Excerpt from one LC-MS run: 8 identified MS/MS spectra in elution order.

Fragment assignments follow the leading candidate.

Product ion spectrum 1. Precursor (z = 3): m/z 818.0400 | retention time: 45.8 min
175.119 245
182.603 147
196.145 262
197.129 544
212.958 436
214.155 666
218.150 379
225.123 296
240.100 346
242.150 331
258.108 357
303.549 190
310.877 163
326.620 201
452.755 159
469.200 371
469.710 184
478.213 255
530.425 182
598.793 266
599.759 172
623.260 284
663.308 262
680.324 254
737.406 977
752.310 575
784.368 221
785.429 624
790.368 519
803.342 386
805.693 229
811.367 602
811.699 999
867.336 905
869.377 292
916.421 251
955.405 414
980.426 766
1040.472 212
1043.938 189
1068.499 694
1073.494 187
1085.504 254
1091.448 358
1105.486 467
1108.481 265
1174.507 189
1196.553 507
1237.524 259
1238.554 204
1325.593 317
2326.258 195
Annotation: 218.150 = y2+, 623.260 = y5+, 752.310 = y6+, 867.336 = y7+, 980.426 = y8+, 1108.481 = y9+, 1237.524 = y10+, 1040.472 = y17++, 242.150 = b2+, 1085.504 = b9+, 803.342 = y7-CH4SO+, 916.421 = y8-CH4SO+, 1091.448 = y9-NH3+, 225.123 = b2-NH3+, 469.200 = b4-NH3+, 955.405 = b8-NH3+, 478.213 = b8-NH3++, 1068.499 = b9-NH3+, 1196.553 = b10-NH3+, 1325.593 = b11-NH3+, 663.308 = b11-NH3++, 1043.938 = b17-NH3++, 214.155 = a2+, 811.367 = parent-H2O+++, 811.699 = parent-NH3+++, 258.108 = QE internal
Shortlist:
1) QLEDERNSLQEQLDEEM[Oxidation]EAK picked at isotope +2 (confident, 98%)
Theoretical neutral mass: 2449.0915 Da
Matched intensity: 59%
Bond coverage: 10 of 19
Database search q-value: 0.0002
Measured neutral mass: 2451.098 Da (M+2 peak)

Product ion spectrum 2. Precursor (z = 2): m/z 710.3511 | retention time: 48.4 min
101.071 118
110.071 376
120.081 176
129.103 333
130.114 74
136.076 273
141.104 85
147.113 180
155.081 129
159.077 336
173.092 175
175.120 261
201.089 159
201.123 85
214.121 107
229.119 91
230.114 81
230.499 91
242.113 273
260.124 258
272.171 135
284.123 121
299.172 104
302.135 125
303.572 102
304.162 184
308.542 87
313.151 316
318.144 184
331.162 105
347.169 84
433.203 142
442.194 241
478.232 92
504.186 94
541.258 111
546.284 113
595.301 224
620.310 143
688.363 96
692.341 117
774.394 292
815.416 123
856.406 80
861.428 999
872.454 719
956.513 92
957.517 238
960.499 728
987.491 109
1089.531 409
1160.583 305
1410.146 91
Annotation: 175.120 = y1+, 304.162 = y2+, 433.203 = y3+, 546.284 = y4+, 774.394 = y6+, 861.428 = y7+, 960.499 = y8+, 1089.531 = y9+, 1160.583 = y10+, 159.077 = b2+, 260.124 = b3+, 331.162 = b4+, 987.491 = b10+, 242.113 = b3-H2O+, 313.151 = b4-H2O+, 442.194 = b5-H2O+, 541.258 = b6-H2O+, 856.406 = b9-H2O+, 155.081 = TA-H2O internal, 173.092 = TA internal, 201.089 = AE internal, 201.123 = EV-CO internal, 229.119 = EV internal, 230.114 = GTA internal, 284.123 = TAE-H2O internal, 302.135 = TAE internal
Shortlist:
1) TGTAEVSS[Formyl]ILEER (fairly confident, 85%)
2) other (doubtful, 15%)
Theoretical neutral mass: 1418.6889 Da
Matched intensity: 58%
Bond coverage: 10 of 12
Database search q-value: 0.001
Measured neutral mass: 1418.688 Da

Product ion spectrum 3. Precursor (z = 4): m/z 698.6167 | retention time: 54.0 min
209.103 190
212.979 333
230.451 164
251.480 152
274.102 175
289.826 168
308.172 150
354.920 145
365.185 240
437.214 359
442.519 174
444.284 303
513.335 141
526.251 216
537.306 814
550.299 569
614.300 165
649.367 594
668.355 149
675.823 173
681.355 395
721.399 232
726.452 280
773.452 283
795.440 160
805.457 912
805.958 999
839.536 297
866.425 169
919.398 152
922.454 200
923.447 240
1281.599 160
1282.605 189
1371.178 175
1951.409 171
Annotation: 444.284 = y4+, 726.452 = y7+, 839.536 = y8+, 721.399 = y13++, 805.457 = y15++, 537.306 = y15+++, 209.103 = b2+, 308.172 = b3+, 437.214 = b4+, 550.299 = b5+, 649.367 = b6+, 922.454 = b9+, 526.251 = b10++, 773.452 = y15-CH4SO++, 274.102 = TDG internal, 805.958 = y15++ isotope
Shortlist:
1) AHVEIVTDGEEPADM[Oxidation]IQVLGPKPSLK picked at isotope +2 (fairly confident, 90%)
Theoretical neutral mass: 2788.4317 Da
Matched intensity: 63%
Bond coverage: 12 of 25
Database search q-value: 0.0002
Measured neutral mass: 2790.438 Da (M+2 peak)

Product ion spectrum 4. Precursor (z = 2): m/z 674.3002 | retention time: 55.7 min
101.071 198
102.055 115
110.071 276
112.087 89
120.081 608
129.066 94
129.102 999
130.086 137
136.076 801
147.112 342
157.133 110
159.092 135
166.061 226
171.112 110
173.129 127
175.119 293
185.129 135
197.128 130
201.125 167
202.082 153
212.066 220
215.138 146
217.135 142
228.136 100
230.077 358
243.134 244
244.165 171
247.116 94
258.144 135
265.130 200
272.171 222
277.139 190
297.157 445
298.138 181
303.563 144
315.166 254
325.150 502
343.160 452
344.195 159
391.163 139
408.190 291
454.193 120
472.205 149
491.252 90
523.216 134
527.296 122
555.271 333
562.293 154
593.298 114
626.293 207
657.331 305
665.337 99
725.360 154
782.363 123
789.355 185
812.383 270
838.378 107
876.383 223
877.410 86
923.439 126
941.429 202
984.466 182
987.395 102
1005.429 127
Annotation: 147.112 = y1+, 408.190 = y3+, 626.293 = y5+, 789.355 = y6+, 876.383 = y7+, 1005.429 = y8+, 230.077 = b2+, 343.160 = b3+, 472.205 = b4+, 129.102 = y1-H2O+, 130.086 = y1-NH3+, 391.163 = y3-NH3+, 562.293 = y5-CH4SO+, 725.360 = y6-CH4SO+, 941.429 = y8-CH4SO+, 212.066 = b2-H2O+, 325.150 = b3-H2O+, 454.193 = b4-H2O+, 202.082 = a2+, 315.166 = a3+, 102.055 = imm E, 120.081 = imm F, 136.076 = imm Y
Shortlist:
1) [Formyl]-NSLESYAFNM[Oxidation]K (fairly confident, 90%)
Theoretical neutral mass: 1346.5813 Da
Matched intensity: 50%
Bond coverage: 7 of 10
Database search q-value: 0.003
Measured neutral mass: 1346.586 Da

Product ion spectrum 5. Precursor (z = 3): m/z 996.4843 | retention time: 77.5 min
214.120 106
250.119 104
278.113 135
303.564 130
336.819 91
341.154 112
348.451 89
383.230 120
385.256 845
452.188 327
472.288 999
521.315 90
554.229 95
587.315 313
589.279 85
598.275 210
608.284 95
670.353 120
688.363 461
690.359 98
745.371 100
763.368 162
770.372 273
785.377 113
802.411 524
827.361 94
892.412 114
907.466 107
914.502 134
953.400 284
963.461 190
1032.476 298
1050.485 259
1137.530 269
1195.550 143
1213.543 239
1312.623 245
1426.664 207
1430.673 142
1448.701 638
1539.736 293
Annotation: 385.256 = y3+, 472.288 = y4+, 587.315 = y5+, 688.363 = y6+, 802.411 = y7+, 953.400 = y8+, 1137.530 = y10+, 1448.701 = y13+, 452.188 = b4+, 763.368 = b7+, 892.412 = b8+, 963.461 = b9+, 1050.485 = b10+, 1213.543 = b11+, 1312.623 = b12+, 1426.664 = b13+, 1539.736 = b14+, 770.372 = b14++, 670.353 = y6-H2O+, 785.377 = y7-NH3+, 1430.673 = y13-H2O+, 745.371 = b7-H2O+, 1032.476 = b10-H2O+, 1195.550 = b11-H2O+, 598.275 = b11-H2O++, 214.120 = VN internal, 383.230 = PTIA internal
Shortlist:
1) ADHQPLTEASYVNLPTIALC[Trioxidation]NTDSPLR (fairly confident, 90%)
Theoretical neutral mass: 2986.4342 Da
Matched intensity: 85%
Bond coverage: 16 of 26
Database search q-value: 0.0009
Measured neutral mass: 2986.431 Da

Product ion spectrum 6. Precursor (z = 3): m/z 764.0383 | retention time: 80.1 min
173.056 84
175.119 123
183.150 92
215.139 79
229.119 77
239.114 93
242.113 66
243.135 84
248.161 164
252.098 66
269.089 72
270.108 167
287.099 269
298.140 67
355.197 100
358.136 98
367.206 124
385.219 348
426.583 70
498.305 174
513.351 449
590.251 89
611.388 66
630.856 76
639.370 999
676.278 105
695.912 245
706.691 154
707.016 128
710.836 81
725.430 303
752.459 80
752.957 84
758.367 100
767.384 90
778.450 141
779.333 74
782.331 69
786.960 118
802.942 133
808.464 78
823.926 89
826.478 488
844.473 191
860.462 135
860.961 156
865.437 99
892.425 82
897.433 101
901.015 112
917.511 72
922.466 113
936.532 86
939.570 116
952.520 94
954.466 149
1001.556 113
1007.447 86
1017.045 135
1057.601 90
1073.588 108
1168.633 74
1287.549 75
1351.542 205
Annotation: 248.161 = y2+, 385.219 = y3+, 498.305 = y4+, 611.388 = y5+, 725.430 = y6+, 826.478 = y7+, 939.570 = y8+, 1168.633 = y11+, 710.836 = y13++, 767.384 = y14++, 823.926 = y15++, 897.433 = y16++, 954.466 = y17++, 706.691 = y19+++, 173.056 = b2+, 270.108 = b3+, 1007.447 = b9+, 1351.542 = b13+, 367.206 = y3-H2O+, 808.464 = y7-H2O+, 865.437 = y16-CH4SO++, 922.466 = y17-CH4SO++, 252.098 = b3-H2O+, 1287.549 = b13-CH4SO+, 242.113 = a3+, 758.367 = parent-NH3+++
Shortlist:
1) DGPLNM[Oxidation]ILDDGGDLTNLIHTK + a sodium ion in place of a proton (+21.982 Da) (site open) (fairly confident, 90%)
Measured neutral mass: 2289.093 Da

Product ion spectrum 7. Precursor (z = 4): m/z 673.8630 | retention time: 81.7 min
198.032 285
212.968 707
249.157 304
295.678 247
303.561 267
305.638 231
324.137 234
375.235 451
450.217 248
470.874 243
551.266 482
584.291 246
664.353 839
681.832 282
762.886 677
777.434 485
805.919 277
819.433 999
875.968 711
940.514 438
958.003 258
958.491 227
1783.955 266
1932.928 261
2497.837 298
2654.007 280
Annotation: 450.217 = y4+, 551.266 = y5+, 664.353 = y6+, 777.434 = y7+, 940.514 = y8+, 762.886 = b15++, 819.433 = b16++, 875.968 = b17++, 249.157 = b5-H2O++
Shortlist:
1) KLSVSSDTVQHGVEGLIYLLTESSK picked at isotope +2 (fairly confident, 90%)
Theoretical neutral mass: 2689.4174 Da
Matched intensity: 51%
Bond coverage: 7 of 24
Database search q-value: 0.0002
Measured neutral mass: 2691.423 Da (M+2 peak)

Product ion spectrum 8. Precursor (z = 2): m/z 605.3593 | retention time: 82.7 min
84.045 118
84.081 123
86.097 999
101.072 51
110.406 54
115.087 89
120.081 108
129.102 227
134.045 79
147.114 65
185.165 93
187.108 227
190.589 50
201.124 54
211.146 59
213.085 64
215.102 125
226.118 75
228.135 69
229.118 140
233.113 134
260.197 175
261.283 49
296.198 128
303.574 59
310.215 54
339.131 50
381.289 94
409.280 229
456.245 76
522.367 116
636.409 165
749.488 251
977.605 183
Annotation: 134.045 = y1+, 233.113 = y2+, 211.146 = b2+, 310.215 = b3+, 409.280 = b4+, 522.367 = b5+, 636.409 = b7+, 749.488 = b8+, 977.605 = b10+, 215.102 = y2-H2O+, 381.289 = a4+, 201.124 = LD-CO internal, 228.135 = IGG internal, 229.118 = LD internal, 296.198 = PVV internal, 86.097 = imm L/I
Shortlist:
1) LPVVIGGLLDVD (confident, 99%)
Theoretical neutral mass: 1208.7016 Da
Matched intensity: 62%
Bond coverage: 8 of 11
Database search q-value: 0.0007
Measured neutral mass: 1208.704 Da

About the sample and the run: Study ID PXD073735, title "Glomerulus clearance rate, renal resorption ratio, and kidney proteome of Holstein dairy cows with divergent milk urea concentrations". The origin of the sample is Bos taurus. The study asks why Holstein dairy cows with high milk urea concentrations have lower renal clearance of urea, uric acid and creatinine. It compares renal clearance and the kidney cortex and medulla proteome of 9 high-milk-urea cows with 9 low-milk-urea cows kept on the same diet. Sample details: strain: German Holstein; material: kidney cortex and medulla; medium: total mixed ration, 15% crude protein. Enzymatic digestion was performed using trypsin. Instrument: Q Exactive HF.